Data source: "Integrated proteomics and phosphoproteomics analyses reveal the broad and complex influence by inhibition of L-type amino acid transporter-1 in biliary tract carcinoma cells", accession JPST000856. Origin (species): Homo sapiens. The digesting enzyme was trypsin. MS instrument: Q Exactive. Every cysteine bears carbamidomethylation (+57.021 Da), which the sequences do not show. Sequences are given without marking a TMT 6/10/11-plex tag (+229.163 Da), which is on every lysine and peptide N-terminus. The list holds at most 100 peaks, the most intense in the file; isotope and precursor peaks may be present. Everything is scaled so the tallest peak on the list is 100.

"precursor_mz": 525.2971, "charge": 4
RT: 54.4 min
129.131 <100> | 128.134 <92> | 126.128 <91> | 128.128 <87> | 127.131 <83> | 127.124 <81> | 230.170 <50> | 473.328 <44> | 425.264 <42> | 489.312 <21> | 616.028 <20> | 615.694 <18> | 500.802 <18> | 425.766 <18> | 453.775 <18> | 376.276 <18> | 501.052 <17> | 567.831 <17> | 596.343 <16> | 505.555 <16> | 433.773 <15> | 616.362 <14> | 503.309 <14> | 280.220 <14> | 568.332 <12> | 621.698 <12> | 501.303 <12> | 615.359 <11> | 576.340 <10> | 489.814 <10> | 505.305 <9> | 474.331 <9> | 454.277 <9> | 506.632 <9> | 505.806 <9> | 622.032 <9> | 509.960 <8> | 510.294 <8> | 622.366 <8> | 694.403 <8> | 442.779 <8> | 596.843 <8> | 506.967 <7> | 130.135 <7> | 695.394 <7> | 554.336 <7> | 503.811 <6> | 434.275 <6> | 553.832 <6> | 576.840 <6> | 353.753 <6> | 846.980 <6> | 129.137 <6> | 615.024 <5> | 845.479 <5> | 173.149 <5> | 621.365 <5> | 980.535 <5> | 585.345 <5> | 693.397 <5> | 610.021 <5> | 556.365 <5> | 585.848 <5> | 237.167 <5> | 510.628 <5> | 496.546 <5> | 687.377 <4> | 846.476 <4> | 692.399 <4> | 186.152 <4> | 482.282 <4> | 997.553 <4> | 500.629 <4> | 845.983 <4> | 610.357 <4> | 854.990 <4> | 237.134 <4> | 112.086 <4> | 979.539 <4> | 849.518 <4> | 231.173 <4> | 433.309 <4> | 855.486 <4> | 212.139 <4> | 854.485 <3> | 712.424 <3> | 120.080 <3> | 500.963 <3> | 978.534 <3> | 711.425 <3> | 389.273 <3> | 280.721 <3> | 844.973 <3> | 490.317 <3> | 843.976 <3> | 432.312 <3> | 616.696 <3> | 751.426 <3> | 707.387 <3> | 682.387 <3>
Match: KFDGVEGPRT(+79.97)PK (99%)
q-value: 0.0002; Measured neutral mass: 2097.159 Da; Order not shown by the fragments: K1-D3, P8-R9
Identified fragments:
m/z 112.086: imm. R-NH3
m/z 120.080: imm. F
m/z 126.128: reporter
m/z 127.124: reporter
m/z 127.131: reporter
m/z 128.128: reporter
m/z 128.134: reporter
m/z 129.131: reporter
m/z 129.137: reporter
m/z 130.135: reporter
m/z 230.170: cleaved tag
m/z 231.173: cleaved tag iso1
m/z 237.167: y2++
m/z 376.276: y1
m/z 425.264: b3++
m/z 425.766: b3++ iso1
m/z 433.773: y6-H3PO4++
m/z 434.275: y6-H3PO4++ iso1
m/z 453.775: b4++
m/z 454.277: b4++ iso1
m/z 473.328: y2
m/z 474.331: y2 iso1
m/z 482.282: b9+++
m/z 500.802: precursor-H3PO4++++
m/z 501.052: precursor-H3PO4++++ iso1
m/z 501.303: precursor-H3PO4++++ iso2
m/z 503.309: b5++
m/z 503.811: b5++ iso1
m/z 556.365: y3-H3PO4
m/z 567.831: b6++
m/z 568.332: b6++ iso1
m/z 576.340: y9-H3PO4++
m/z 576.840: y9-H3PO4++ iso1
m/z 596.343: b7++
m/z 596.843: b7++ iso1
m/z 707.387: y11-H3PO4++
m/z 849.518: b3